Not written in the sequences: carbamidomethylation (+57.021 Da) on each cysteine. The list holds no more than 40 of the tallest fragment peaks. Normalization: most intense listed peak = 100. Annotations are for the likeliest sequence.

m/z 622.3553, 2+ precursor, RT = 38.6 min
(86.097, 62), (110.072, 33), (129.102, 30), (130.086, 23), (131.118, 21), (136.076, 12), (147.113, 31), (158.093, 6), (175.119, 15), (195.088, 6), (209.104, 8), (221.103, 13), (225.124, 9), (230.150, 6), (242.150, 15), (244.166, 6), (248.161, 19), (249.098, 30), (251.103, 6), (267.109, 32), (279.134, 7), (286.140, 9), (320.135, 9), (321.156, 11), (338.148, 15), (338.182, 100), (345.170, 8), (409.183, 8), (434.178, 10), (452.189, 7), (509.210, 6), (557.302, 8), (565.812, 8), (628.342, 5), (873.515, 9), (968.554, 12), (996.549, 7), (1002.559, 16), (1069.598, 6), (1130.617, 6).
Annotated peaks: 147.113 -> y1 +K; 248.161 -> y2 +T; 873.515 -> y8; 1002.559 -> y9 +E; 1130.617 -> y10 +Q; 565.812 -> y10 2+; 242.150 -> b2 +IQ; 628.342 -> b5 +ETR; 996.549 -> b9; 129.102 -> y1-H2O; 130.086 -> y1-NH3; 230.150 -> y2-H2O; 557.302 -> y10-NH3 2+; 225.124 -> b2-NH3; 968.554 -> a9; 86.097 -> L/I immonium
Best match: IQETRPLSATK (confidence 0.99)
PTMs: none
Elemental formula: C53H94N16O18
Calculated monoisotopic mass: 1242.6932 Da
Share of listed intensity explained: 41%
Bonds covered: 6 of 10
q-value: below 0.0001
Protein: Small ribosomal subunit protein uS17 (rpsQ, Q99S30)
Residues: 63-73
Organism: Staphylococcus aureus
Measured neutral mass: 1242.696 Da
Order not shown by the fragments: T4-R5, P6-A9

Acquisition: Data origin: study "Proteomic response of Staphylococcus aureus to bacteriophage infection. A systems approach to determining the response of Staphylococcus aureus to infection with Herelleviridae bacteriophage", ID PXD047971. The biological source of the sample is Staphylococcus aureus. The sample: strain: SA191REV (sequence type 239); material: cells; medium: LB. The digesting enzyme was trypsin. Run on Q Exactive HF.